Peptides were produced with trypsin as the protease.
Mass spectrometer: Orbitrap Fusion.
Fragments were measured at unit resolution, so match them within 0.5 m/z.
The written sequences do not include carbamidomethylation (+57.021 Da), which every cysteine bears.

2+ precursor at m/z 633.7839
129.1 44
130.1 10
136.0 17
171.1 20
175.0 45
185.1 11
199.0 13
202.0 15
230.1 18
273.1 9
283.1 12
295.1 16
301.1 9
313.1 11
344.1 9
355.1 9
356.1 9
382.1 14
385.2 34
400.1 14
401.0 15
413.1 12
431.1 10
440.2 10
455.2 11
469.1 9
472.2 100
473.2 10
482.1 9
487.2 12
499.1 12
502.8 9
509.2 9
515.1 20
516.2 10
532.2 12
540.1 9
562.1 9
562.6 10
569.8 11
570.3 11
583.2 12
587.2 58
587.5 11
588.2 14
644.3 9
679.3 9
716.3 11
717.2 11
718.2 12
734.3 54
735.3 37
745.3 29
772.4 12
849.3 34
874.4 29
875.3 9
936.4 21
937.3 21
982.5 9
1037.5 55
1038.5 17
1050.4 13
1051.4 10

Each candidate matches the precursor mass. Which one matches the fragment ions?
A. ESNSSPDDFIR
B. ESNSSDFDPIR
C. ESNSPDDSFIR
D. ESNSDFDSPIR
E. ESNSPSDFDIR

The answer is D. b and y ions with a match: 8 for A, 8 for B, 8 for C, 10 for D and 8 for E.

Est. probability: 99%
Annotation: y1 = 175.0 | y3 = 385.2 | y4 = 472.2 | y5 = 587.2 | y6 = 734.3 | y7 = 849.3 | y8 = 936.4 | y9 = 1050.4 | y4-NH3 = 455.2 | y6-H2O = 716.3 | b2-H2O = 199.0 | b3-H2O = 313.1 | b4-H2O = 400.1 | b4-NH3 = 401.0 | b5-H2O = 515.1 | y4 13C = 473.2 | y9 13C = 1051.4